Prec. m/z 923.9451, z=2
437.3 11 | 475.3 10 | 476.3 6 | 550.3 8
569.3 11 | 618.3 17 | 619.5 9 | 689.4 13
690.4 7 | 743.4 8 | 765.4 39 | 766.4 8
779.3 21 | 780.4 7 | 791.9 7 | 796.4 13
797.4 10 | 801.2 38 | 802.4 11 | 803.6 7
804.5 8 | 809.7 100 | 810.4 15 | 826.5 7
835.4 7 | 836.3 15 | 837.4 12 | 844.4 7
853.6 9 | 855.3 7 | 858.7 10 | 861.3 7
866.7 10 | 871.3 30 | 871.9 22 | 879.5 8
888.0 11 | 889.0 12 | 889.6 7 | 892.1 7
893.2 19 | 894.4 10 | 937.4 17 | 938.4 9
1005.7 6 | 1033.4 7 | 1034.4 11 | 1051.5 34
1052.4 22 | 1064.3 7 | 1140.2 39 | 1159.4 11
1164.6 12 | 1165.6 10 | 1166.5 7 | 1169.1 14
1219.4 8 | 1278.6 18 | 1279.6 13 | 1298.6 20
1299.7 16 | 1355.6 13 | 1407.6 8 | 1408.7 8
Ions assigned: 618.3 is y5; 765.4 is y6 +F; 836.3 is y7 +A; 937.4 is y8 +T; 1051.5 is y9 +N; 1164.6 is y10 +L; 1278.6 is y11 +N; 1407.6 is y12 +E; 809.7 is y14++ +PL; 866.7 is y15++ +N; 569.3 is b5; 796.4 is b7 +NL; 1033.4 is y9-H2O; 1034.4 is y9-NH3; 779.3 is b7-NH3; 619.5 is y5 isotope; 766.4 is y6 isotope; 780.4 is b7-NH3 isotope; 938.4 is y8 isotope; 1052.4 is y9 isotope; 1165.6 is y10 isotope; 1279.6 is y11 isotope; 1408.7 is y12 isotope
First choice: DNPLENLNTAFD(cam)VAEK (toss-up); DNPLENLNTAFDVAE(cam)K (long shot)
The peaks do not settle the modification site.
Precursor neutral mass: 1845.876 Da

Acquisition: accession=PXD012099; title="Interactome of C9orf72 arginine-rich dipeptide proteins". Sample from Drosophila melanogaster. Protease for the digest: trypsin. Mass spectrometer: LTQ Orbitrap Velos. Fragmentation method: CID. MS2 resolution: low (0.5 m/z tolerance).